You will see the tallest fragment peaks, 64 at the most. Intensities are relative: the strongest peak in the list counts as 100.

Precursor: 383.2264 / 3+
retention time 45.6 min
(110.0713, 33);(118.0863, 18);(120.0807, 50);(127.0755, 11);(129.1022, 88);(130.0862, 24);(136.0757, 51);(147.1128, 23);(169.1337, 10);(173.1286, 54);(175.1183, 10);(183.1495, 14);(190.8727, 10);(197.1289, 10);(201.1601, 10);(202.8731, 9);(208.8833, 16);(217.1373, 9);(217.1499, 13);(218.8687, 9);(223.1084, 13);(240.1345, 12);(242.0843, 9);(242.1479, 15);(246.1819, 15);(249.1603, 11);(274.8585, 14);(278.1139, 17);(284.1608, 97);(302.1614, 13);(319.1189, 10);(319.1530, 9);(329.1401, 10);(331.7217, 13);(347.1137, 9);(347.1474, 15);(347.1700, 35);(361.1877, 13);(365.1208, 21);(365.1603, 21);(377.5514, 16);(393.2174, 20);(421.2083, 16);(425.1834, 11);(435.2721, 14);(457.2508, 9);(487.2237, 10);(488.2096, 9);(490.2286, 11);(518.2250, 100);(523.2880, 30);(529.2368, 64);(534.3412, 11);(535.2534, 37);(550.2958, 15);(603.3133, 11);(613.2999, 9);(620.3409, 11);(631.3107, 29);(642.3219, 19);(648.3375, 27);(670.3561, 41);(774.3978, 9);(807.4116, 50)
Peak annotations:
* 147.1128 = y1
* 246.1819 = y2
* 523.2880 = y4
* 670.3561 = y5
* 807.4116 = y6
* 129.1022 = y1-H2O
* 130.0862 = y1-NH3
* 377.5514 = p-NH3+++
* 425.1834 = internal-FYN
* 110.0713 = imm. H
* 120.0807 = imm. F
* 136.0757 = imm. Y
Peptide call: KVLHFYNVK
Posterior probability: 99%
Formula: C56H86N14O12
Precursor error: +2.1 ppm
Bonds covered: 5 of 8
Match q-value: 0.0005
Protein's organism: Homo sapiens

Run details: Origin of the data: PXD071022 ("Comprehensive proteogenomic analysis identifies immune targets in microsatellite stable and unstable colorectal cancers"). The biological material was derived from Homo sapiens. Sample details: material: primary tumor tissue (colon); clinical group: gastrointestinal stromal tumor; extract: HLA class I peptides (W6/32 immunoprecipitation). No protease step here; the peptides were measured undigested. Instrument | Orbitrap Ascend.